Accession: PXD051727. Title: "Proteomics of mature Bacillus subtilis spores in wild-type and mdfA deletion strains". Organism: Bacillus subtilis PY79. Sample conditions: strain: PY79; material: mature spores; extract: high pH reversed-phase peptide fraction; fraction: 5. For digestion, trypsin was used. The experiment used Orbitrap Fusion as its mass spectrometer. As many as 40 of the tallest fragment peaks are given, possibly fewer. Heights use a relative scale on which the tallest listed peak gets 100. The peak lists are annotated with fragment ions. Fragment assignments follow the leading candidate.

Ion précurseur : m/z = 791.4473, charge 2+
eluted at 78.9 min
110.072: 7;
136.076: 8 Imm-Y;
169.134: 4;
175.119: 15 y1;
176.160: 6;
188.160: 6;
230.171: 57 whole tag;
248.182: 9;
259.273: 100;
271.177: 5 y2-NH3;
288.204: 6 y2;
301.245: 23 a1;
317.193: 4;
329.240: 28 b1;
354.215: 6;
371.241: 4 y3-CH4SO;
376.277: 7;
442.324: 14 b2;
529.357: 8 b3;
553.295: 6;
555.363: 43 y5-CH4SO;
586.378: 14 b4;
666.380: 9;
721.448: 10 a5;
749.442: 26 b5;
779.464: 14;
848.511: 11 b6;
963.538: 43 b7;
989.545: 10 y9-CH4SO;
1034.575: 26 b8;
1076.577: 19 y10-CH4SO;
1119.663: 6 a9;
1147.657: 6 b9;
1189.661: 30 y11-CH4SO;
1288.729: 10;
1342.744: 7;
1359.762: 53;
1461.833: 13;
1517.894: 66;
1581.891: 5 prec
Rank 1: [+229.1629]-VLSGYVDAIM[+15.9949]IR
Reliability: near certain
Formula: C68[13C]4H121N16[15N]O20S | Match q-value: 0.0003 | Protein match: Ornithine carbamoyltransferase (argF, P18186) | Location: 97-108 | Precursor neutral mass: 1580.880 Da